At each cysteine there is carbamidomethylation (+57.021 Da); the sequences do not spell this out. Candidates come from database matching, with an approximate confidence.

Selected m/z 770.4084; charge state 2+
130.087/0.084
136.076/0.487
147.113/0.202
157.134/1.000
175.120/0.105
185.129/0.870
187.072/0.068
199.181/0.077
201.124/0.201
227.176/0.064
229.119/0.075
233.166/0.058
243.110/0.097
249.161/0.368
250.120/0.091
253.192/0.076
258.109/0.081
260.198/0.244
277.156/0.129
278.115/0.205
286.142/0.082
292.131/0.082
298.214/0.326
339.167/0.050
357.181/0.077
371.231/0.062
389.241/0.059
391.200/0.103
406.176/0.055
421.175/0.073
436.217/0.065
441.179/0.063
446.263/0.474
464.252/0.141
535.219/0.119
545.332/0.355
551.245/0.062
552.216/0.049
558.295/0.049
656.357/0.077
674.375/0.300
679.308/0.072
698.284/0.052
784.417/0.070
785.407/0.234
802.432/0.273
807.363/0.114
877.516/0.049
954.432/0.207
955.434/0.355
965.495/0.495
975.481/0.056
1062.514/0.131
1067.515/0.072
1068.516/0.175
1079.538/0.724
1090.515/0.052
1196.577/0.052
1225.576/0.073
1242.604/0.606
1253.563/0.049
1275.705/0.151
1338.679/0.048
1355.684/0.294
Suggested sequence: AILYNYQEVGELK [very strong, 99%]
Precursor mass error: +2.7 ppm; Explained intensity: 82%; Organism: Zalophus californianus; Observed mass: 1538.802 Da
Annotated peaks:
147.113,y1
260.198,y2
389.241,y3
446.263,y4
545.332,y5
674.375,y6
802.432,y7
965.495,y8
1079.538,y9
1242.604,y10
1355.684,y11
185.129,b2
298.214,b3
130.087,y1-NH3
371.231,y3-H2O
656.357,y6-H2O
784.417,y7-H2O
785.407,y7-NH3
1062.514,y9-NH3
1225.576,y10-NH3
558.295,b5-NH3
157.134,a2
187.072,int GE
199.181,int IL-CO
201.124,int EV-CO
227.176,int IL
229.119,int EV
249.161,int LY-CO
250.120,int YN-CO
258.109,int QE
277.156,int LY
278.115,int YN
286.142,int EVG
292.131,int YQ
339.167,int QEV-H2O
357.181,int QEV
391.200,int LYN
406.176,int NYQ
421.175,int YQE
441.179,int YNY
535.219,int NYQE
136.076,Imm-Y

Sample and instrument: Species of origin: Zalophus californianus. Recorded for this sample: material: cerebrospinal fluid; setting: stranded animals in rehabilitation, collected post-mortem. The peptides result from digestion with trypsin. The mass spectrometer used for acquisition was Orbitrap Fusion Lumos.